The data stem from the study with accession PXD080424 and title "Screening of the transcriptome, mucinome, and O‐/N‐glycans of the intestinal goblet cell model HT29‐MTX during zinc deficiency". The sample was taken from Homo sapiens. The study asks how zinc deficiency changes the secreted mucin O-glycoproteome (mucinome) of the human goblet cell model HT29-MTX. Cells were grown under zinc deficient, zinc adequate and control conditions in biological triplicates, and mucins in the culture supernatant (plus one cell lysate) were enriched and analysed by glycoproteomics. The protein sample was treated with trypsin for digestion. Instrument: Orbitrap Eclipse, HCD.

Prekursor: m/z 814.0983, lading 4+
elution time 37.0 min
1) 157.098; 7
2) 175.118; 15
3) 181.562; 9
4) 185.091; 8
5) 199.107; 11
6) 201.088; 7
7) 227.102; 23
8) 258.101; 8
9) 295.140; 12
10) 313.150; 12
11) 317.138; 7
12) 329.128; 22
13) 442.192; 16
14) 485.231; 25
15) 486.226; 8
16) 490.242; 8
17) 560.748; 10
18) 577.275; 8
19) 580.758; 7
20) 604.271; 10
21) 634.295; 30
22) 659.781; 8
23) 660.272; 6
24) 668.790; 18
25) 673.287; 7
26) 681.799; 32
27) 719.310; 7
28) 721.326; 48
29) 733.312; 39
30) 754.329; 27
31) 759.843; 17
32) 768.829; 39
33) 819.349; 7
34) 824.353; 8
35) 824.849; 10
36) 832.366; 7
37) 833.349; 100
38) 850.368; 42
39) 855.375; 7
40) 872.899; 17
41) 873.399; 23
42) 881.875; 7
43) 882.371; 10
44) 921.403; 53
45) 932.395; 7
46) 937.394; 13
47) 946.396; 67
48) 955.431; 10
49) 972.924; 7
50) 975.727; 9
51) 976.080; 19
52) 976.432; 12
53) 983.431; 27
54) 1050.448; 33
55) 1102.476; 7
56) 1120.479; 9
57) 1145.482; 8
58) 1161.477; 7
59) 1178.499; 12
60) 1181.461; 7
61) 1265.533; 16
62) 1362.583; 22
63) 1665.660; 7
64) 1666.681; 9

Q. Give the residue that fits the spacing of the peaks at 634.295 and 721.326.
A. Here the gap is 87.031, a match for serine (S) with its residue mass of 87.032.

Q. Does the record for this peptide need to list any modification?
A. Yes. Mods: carbamidomethylation on C2.

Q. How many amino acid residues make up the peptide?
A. 29 residues.

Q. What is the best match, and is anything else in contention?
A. {"RC[+57.0215]PAPGDTQHSEEAEPEPSQEAESGSWER": "confident, 99%"}

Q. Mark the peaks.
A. y1 (175.118) | y3 (490.242) | y4 (577.275) | y5 (634.295) | y6 (721.326) | y7 (850.368) | y8 (921.403) | y9 (1050.448) | y10 (1178.499) | y11 (1265.533) | y12 (1362.583) | y12++ (681.799) | b2 (317.138) | b4 (485.231) | b7 (754.329) | b8 (855.375) | b9 (983.431) | b10 (1120.479) | b10++ (560.748) | b11++ (604.271) | b12++ (668.790) | b13++ (733.312) | b14++ (768.829) | b15 (1665.660) | b15++ (833.349) | b16++ (881.875) | b17++ (946.396) | b20++ (1102.476) | y7-H2O (832.366) | y10-NH3 (1161.477) | y10-H2O++ (580.758) | y12-NH3++ (673.287) | b12-H2O++ (659.781) | b12-NH3++ (660.272) | b15-H2O++ (824.353) | b15-NH3++ (824.849) | b17-H2O++ (937.394) | internal PS-CO (157.098) | internal PS (185.091) | internal EP-CO (199.107) | internal EA (201.088) | internal EP (227.102) | internal PSQ-H2O (295.140) | internal PSQ (313.150) | internal C[+57.0215]PA (329.128) | internal EPSQ (442.192) | b16++ iso1 (882.371)

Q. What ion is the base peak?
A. The identity of the m/z 833.349 peak is b15++: the first 15 residues (RCPAPGDTQHSEEAE), charge 2+.

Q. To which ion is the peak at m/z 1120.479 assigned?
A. You are looking at b10 at m/z 1120.479, which corresponds to the first 10 residues (RCPAPGDTQH), charge 1+.